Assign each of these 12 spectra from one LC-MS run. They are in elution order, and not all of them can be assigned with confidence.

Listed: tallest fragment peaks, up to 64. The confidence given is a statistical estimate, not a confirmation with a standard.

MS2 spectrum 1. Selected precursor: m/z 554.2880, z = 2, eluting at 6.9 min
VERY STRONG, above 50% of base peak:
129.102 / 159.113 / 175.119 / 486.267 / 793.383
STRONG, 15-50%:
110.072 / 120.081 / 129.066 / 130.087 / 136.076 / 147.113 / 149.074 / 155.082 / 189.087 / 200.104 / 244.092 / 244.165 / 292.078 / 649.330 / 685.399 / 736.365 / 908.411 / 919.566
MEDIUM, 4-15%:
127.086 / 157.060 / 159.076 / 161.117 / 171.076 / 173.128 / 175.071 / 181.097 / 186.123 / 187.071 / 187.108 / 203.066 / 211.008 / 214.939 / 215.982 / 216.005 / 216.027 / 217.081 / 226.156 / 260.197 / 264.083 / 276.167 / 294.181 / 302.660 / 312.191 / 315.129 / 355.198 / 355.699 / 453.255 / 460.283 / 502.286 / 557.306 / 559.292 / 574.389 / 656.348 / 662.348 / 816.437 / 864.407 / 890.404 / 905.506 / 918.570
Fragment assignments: 147.11: y1 +K, 244.17: y2 +P, 905.51: y8, 453.26: y8²⁺, 203.07: b2 +SD, 864.41: b8, 129.10: y1-H2O, 130.09: y1-NH3, 226.16: y2-H2O, 355.20: y3-H2O, 175.07: a2, 120.08: imm(F)
ID: SDSGFKIEPK - 45%
Precursor neutral mass: 1106.561 Da

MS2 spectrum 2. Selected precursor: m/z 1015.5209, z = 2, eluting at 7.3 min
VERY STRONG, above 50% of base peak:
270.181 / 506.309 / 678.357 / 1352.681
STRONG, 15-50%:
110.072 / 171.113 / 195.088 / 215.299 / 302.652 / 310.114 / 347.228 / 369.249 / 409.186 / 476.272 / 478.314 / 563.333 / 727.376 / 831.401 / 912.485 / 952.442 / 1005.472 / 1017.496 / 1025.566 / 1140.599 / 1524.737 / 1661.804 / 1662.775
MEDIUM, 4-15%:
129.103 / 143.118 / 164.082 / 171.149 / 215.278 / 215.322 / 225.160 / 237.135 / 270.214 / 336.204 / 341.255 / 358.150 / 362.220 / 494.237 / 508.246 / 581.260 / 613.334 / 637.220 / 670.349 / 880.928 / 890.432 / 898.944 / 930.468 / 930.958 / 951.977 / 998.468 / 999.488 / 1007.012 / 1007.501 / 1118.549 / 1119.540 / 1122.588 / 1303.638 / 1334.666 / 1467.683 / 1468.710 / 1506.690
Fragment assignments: 347.23: y3 +LSK, 476.27: y4 +E, 613.33: y5 +H, 670.35: y6 +G, 727.38: y7 +G, 912.49: y9 +GK, 1025.57: y10 +L, 1140.60: y11 +D, 1352.68: y13 +PD, 1467.68: y14 +D, 1524.74: y15 +G, 1661.80: y16 +H, 831.40: y16²⁺, 880.93: y17²⁺ +V, 930.47: y18²⁺ +V, 171.11: b2 +AV, 270.18: b3 +V, 369.25: b4 +V, 506.31: b5 +H, 563.33: b6 +G, 678.36: b7 +D, 890.43: b9 +PD, 1005.47: b10 +D, 1118.55: b11 +L, 898.94: b18²⁺, 129.10: y1-H2O, 1122.59: y11-H2O, 1334.67: y13-H2O, 1506.69: y15-H2O, 494.24: b10-H2O²⁺, 143.12: a2, 341.26: a4, 478.31: a5, 1007.01: parent-NH3²⁺, 195.09: int HG, 237.14: int VH, 310.11: int HGD, 336.20: int VVH, 409.19: int VHGD, 110.07: imm(H)
ID: AVVVHGDPDDLGKGGHELSK - 99%
Modified residues: none
Species: Brachypodium distachyon
Precursor neutral mass: 2029.027 Da

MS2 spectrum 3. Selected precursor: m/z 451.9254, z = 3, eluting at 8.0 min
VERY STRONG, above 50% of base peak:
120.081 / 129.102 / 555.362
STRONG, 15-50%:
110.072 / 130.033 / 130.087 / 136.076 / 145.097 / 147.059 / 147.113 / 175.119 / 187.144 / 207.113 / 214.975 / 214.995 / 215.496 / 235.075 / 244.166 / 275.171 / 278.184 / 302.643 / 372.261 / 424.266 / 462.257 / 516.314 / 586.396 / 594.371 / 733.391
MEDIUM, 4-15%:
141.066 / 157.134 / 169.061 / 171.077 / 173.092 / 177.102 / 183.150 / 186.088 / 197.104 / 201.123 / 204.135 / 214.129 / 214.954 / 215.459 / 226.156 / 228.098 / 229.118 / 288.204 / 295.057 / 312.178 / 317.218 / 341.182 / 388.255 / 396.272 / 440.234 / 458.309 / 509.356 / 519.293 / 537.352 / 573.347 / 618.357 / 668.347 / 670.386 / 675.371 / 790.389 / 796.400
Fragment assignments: 147.11: y1 +K, 462.26: b4, 129.10: y1-H2O, 130.09: y1-NH3, 110.07: imm(H), 136.08: imm(Y)
ID: RPAHLLDAAYVK - 60%
Precursor neutral mass: 1352.754 Da

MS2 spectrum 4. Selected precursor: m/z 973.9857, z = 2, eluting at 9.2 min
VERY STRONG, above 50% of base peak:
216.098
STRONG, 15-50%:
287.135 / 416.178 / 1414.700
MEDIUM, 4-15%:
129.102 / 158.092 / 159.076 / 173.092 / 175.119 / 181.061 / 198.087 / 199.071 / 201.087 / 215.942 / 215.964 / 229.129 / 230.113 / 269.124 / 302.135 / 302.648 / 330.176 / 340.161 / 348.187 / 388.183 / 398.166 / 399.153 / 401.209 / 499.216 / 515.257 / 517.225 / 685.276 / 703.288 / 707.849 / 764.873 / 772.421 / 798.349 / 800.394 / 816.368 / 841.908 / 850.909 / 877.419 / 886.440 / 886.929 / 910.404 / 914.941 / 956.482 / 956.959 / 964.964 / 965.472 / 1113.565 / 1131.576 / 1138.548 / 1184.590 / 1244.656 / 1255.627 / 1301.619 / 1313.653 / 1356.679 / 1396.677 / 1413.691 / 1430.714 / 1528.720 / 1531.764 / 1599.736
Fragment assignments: -
ID: no reliable match
Precursor neutral mass: 1945.957 Da

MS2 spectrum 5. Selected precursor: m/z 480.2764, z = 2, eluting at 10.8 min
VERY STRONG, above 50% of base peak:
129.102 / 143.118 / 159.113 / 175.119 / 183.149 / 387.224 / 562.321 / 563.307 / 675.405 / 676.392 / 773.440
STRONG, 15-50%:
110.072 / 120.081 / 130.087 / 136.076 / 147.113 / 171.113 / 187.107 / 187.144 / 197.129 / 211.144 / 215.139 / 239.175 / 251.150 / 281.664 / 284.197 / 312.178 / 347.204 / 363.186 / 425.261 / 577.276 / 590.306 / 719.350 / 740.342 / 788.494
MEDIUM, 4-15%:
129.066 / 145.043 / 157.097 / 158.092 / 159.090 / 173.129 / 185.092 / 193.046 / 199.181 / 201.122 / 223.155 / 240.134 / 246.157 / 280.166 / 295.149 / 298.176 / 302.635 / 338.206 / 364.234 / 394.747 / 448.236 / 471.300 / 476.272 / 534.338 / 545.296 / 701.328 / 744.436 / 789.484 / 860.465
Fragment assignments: 147.11: y1 +K, 363.19: y3 +SE, 476.27: y4 +L, 563.31: y5 +S, 676.39: y6 +L, 773.44: y7 +P, 387.22: y7²⁺, 860.47: y8 +S, 187.11: b2 +VS, 129.10: y1-H2O, 130.09: y1-NH3, 545.30: y5-H2O, 159.11: a2, 280.17: int SPL-H2O, 298.18: int SPL
ID: VSPLSLSEK - 99%
Modified residues: none
Species: Brachypodium distachyon
Precursor neutral mass: 958.538 Da

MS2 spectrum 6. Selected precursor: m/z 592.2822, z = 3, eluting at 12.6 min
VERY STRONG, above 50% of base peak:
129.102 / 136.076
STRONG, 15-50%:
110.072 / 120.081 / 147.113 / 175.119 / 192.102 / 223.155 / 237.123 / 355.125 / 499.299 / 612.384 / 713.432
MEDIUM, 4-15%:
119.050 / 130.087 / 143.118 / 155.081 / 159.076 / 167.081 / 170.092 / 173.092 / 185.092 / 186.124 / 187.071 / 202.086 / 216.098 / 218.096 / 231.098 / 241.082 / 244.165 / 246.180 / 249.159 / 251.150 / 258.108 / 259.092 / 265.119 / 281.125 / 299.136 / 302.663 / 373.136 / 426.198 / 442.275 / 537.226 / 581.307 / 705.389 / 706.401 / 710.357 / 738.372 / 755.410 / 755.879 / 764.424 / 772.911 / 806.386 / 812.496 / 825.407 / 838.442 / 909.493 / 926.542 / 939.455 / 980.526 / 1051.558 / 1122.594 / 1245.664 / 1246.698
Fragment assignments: 147.11: y1 +K, 246.18: y2 +V, 581.31: y5 +GMF, 710.36: y6 +E, 838.44: y7 +K, 909.49: y8 +A, 980.53: y9 +A, 1051.56: y10 +A, 1122.59: y11 +A, 755.88: y15²⁺, 806.39: y16²⁺ +T, 265.12: b2 +YT, 129.10: y1-H2O, 130.09: y1-NH3, 237.12: a2, 258.11: int GEA, 373.14: int DGEA, 120.08: imm(F), 136.08: imm(Y)
ID: YTSDGEAAAAKEGMFVK - 99%
Modified residues: none
Species: Brachypodium distachyon
Precursor neutral mass: 1773.825 Da

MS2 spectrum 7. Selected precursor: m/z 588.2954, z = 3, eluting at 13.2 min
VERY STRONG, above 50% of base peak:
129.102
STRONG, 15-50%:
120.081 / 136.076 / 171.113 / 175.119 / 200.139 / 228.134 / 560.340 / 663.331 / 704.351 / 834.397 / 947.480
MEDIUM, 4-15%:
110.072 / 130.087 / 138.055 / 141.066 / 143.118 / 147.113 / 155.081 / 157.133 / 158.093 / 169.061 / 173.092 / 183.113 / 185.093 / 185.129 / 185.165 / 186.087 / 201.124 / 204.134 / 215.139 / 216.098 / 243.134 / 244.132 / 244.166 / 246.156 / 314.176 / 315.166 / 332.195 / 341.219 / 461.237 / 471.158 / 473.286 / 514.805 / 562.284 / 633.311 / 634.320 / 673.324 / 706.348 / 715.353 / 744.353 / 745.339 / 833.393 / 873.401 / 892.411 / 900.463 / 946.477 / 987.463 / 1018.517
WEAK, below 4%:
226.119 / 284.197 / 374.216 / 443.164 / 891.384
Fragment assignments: 147.11: y1 +K, 204.13: y2 +G, 332.20: y3 +Q, 461.24: y4 +E, 562.28: y5 +T, 663.33: y6 +T, 186.09: b2 +AN, 987.46: b9, 129.10: y1-H2O, 130.09: y1-NH3, 315.17: y3-NH3, 715.35: y13-NH3²⁺, 169.06: b2-NH3, 158.09: a2
ID: ANMDKLAENITTEQGK - 99%
Modified residues: none
Species: Brachypodium distachyon
Precursor neutral mass: 1761.864 Da

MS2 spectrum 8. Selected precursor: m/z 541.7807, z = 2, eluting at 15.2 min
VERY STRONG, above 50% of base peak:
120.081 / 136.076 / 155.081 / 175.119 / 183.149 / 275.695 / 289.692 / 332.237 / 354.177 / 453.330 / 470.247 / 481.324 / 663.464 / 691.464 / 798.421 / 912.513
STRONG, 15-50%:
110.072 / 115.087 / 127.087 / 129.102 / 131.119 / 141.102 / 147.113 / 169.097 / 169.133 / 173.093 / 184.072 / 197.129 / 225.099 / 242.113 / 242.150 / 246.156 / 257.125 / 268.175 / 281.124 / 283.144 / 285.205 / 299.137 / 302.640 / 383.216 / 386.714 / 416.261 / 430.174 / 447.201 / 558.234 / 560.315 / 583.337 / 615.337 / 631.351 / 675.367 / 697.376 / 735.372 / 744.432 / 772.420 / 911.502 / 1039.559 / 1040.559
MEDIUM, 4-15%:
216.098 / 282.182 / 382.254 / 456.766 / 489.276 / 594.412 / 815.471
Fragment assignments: -
ID: no peptide assigned
Precursor neutral mass: 1081.547 Da

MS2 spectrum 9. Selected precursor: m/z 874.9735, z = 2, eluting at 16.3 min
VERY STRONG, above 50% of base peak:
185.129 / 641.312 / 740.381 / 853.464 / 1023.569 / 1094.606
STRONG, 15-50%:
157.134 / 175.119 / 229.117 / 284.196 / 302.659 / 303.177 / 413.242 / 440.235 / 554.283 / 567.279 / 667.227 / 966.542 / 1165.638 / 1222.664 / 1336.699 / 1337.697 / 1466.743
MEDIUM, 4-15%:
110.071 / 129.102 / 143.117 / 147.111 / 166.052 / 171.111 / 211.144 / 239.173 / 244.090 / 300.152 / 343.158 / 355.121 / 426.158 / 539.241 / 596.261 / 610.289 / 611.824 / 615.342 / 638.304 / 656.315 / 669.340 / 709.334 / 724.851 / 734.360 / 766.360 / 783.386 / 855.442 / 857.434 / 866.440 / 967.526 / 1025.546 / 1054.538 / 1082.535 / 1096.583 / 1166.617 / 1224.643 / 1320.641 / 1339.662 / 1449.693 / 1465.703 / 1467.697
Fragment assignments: 175.12: y1 +R, 303.18: y3 +GA, 440.24: y4 +H, 554.28: y5 +N, 641.31: y6 +S, 740.38: y7 +V, 853.46: y8 +I, 966.54: y9 +I, 1023.57: y10 +G, 1094.61: y11 +A, 1165.64: y12 +A, 1222.66: y13 +G, 1336.70: y14 +N, 185.13: b2 +LA, 284.20: b3 +V, 413.24: b4 +E, 567.28: b6-NH3, 157.13: a2, 143.12: int AV-CO, 171.11: int AV, 229.12: int VE, 110.07: imm(H)
ID: LAVENGAAGIIVSNHGAR - 99%
Modified residues: none
Precursor neutral mass: 1747.932 Da

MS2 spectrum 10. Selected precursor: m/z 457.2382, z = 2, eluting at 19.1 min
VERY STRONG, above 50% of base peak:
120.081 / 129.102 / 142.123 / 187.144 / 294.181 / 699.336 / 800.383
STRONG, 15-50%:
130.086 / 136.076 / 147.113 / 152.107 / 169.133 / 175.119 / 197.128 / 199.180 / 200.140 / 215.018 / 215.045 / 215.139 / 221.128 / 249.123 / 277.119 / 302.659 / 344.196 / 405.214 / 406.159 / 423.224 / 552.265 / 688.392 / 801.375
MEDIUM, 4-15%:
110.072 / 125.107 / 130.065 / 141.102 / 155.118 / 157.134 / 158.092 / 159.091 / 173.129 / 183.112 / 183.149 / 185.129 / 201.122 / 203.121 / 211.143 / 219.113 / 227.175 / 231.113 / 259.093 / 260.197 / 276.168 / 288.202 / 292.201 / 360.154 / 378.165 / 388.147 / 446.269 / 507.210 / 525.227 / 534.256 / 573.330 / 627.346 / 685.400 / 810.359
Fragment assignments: 147.11: y1 +K, 294.18: y2 +F, 423.22: y3 +E, 552.27: y4 +E, 699.34: y5 +F, 800.38: y6 +T, 215.14: b2 +LT, 129.10: y1-H2O, 130.09: y1-NH3, 276.17: y2-H2O, 405.21: y3-H2O, 534.26: y4-H2O, 197.13: b2-H2O, 344.20: b3-H2O, 187.14: a2, 221.13: int TF-CO, 231.11: int TF-H2O, 249.12: int TF, 259.09: int EE, 277.12: int FE, 360.15: int TFE-H2O, 378.17: int TFE, 406.16: int FEE, 507.21: int TFEE, 120.08: imm(F)
ID: LTFEEFK - 98%
Modified residues: none
Precursor neutral mass: 912.462 Da

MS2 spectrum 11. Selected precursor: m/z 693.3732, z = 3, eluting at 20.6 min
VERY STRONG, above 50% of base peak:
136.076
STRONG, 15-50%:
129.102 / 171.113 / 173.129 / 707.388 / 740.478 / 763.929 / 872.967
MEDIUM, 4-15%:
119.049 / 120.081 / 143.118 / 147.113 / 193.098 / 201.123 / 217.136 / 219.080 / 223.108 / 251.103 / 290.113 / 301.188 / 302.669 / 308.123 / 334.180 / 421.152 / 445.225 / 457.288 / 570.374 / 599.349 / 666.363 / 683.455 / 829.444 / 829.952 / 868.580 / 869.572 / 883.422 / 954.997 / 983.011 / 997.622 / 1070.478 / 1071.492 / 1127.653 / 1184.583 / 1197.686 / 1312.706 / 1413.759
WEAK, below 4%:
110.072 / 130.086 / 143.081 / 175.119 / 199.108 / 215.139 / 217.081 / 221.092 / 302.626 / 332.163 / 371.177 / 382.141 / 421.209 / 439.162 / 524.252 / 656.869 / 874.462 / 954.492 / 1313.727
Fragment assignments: 147.11: y1 +K, 301.19: y3 +PG, 457.29: y4 +R, 570.37: y5 +I, 683.46: y6 +L, 740.48: y7 +G, 868.58: y8 +K, 997.62: y9 +E, 1197.69: y11 +AE, 599.35: y11²⁺, 1312.71: y12 +D, 656.87: y12²⁺, 1413.76: y13 +T, 707.39: y13²⁺, 763.93: y14²⁺ +I, 829.44: y15²⁺ +M, 872.97: y16²⁺ +S, 954.49: y17²⁺ +Y, 983.01: y18²⁺ +G, 171.11: b2 +IG, 334.18: b3 +Y, 421.21: b4 +S, 129.10: y1-H2O, 130.09: y1-NH3, 143.12: a2, 193.10: int GY-CO, 215.14: int IT, 217.08: int TD, 219.08: int SM, 221.09: int GY, 223.11: int YS-CO, 251.10: int YS, 290.11: int GYS-H2O, 308.12: int GYS, 332.16: int SMI, 382.14: int YSM, 439.16: int GYSM, 136.08: imm(Y), 829.95: y15²⁺ 13C, 955.00: y17²⁺ 13C
ID: IGYSMITDAEEKGLIRPGK - 99%
Modified residues: none
Species: Brachypodium distachyon
Precursor neutral mass: 2077.098 Da

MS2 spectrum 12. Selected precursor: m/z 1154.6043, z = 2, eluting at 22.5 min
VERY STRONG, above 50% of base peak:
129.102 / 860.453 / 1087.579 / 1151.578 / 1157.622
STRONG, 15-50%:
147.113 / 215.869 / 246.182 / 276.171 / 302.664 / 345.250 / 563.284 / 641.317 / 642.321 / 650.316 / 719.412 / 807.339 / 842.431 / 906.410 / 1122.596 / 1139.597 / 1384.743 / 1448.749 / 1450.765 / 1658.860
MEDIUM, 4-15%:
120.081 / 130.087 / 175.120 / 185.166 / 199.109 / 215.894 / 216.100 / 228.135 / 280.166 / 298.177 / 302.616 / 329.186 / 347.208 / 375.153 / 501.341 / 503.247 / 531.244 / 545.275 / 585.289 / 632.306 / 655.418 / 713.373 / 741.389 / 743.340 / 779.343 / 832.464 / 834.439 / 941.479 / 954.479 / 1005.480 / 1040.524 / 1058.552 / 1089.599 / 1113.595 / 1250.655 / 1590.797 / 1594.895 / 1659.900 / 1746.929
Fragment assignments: 147.11: y1 +K, 246.18: y2 +V, 345.25: y3 +V, 501.34: y5 +GV, 719.41: y7 +M(ox)A, 834.44: y8 +D, 1151.58: y11 +PGY, 1250.66: y12 +V, 1448.75: y14 +PT, 276.17: b2 +FK, 347.21: b3 +A, 563.28: b5 +TD, 650.32: b6 +S, 860.45: b8 +PL, 1058.55: b10 +PT, 1157.62: b11 +V, 129.10: y1-H2O, 130.09: y1-NH3, 655.42: y7-CH4SO, 1087.58: y11-CH4SO, 1384.74: y14-CH4SO, 1594.90: y16-CH4SO, 545.28: b5-H2O, 632.31: b6-H2O, 832.46: a8, 1122.60: parent-CH4SO²⁺, 199.11: int PT, 228.14: int AGV, 280.17: int SPL-H2O, 298.18: int SPL, 375.15: int ATDS, 120.08: imm(F)
ID: FKATDSPLPTVPGYDM(ox)AGVVVK - 99%
Modified residues: oxidation on M16
Species: Brachypodium distachyon
Precursor neutral mass: 2307.194 Da

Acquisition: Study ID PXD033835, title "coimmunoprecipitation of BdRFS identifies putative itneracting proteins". The sample originates from Brachypodium distachyon. Experimental condition: material: leaf; health: healthy; extract: co-immunoprecipitation eluate, in-gel trypsin digest. The protease here was trypsin. Note that the data were acquired on Q Exactive HF with HCD fragmentation.